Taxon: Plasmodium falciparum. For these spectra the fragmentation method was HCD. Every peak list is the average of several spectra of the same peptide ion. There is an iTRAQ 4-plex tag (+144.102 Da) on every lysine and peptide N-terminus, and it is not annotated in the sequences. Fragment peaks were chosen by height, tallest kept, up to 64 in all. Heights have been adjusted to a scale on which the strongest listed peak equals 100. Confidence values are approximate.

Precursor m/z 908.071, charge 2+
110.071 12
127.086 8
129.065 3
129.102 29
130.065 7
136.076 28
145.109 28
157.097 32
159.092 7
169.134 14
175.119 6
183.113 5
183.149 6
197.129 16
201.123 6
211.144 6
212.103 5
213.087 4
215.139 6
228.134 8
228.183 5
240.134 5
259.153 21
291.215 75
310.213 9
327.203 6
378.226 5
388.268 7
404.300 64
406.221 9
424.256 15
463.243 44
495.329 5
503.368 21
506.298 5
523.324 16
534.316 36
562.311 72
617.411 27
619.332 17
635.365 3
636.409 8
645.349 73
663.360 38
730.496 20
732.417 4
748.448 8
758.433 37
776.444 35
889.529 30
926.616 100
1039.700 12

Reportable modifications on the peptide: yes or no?
No modifications to list.

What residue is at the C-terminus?
Lysine (K).

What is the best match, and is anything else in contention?
1. NFGVTLIPVLNVLK (99%)

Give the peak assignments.
int(GV-CO) at 129.10; whole tag at 145.11; int(GV) at 157.10; int(PV-CO) at 169.13; int(VT-H2O) at 183.11; int(IP-CO) at 183.15; int(PV) at 197.13; int(VT) at 201.12; int(IP) at 211.14; int(TL) at 215.14; int(LN) at 228.13; b1 at 259.15; y1 at 291.22; int(IPV) at 310.21; int(VLN) at 327.20; a2 at 378.23; y2 at 404.30; b2 at 406.22; int(PVLN) at 424.26; b3 at 463.24; y3 at 503.37; int(PVLNV) at 523.32; a4 at 534.32; b4 at 562.31; y4 at 617.41; a5 at 635.37; int(PVLNVL) at 636.41; b5-H2O at 645.35; b5 at 663.36; y5 at 730.50; a6 at 748.45; b6-H2O at 758.43; b6 at 776.44; b7 at 889.53; y7 at 926.62; y8 at 1039.70

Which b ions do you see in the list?
b1, b2, b3, b4, b5, b6 and b7.

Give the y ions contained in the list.
y1, y2, y3, y4, y5, y7 and y8.

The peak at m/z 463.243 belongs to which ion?
m/z 463.243 is b3: the first 3 residues (NFG), charge 1+.